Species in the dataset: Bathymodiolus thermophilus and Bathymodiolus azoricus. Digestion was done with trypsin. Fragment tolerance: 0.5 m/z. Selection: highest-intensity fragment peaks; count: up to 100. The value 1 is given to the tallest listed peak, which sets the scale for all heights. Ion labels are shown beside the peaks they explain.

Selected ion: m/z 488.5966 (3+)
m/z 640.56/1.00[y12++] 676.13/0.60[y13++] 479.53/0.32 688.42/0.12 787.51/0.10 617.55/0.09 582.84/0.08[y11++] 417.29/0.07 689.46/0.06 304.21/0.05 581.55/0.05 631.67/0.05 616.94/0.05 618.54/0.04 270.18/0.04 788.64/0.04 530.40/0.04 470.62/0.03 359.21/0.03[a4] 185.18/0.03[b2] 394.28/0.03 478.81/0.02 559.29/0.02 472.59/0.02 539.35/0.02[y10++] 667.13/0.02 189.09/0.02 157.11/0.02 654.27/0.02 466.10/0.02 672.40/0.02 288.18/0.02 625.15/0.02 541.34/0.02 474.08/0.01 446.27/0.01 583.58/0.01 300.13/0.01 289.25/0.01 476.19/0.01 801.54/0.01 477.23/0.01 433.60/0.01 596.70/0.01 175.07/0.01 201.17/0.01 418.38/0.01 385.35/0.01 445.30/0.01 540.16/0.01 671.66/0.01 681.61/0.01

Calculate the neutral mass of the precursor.
1462.768 Da, obtained as 3 × (m/z − 1.00728).

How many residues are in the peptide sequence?
14 residues.

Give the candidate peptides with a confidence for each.
IADSFIKGDIDAAK
Assignment confidence: almost certain, 99%

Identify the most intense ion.
m/z 640.56: y12++, the last 12 residues (DSFIKGDIDAAK), charge 2+.

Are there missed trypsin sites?
The peptide has 1, after K7.

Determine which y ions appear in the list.
y10, y11, y12 and y13.

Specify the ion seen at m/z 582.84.
The ion y11++ accounts for m/z 582.84: the last 11 residues (SFIKGDIDAAK), charge 2+.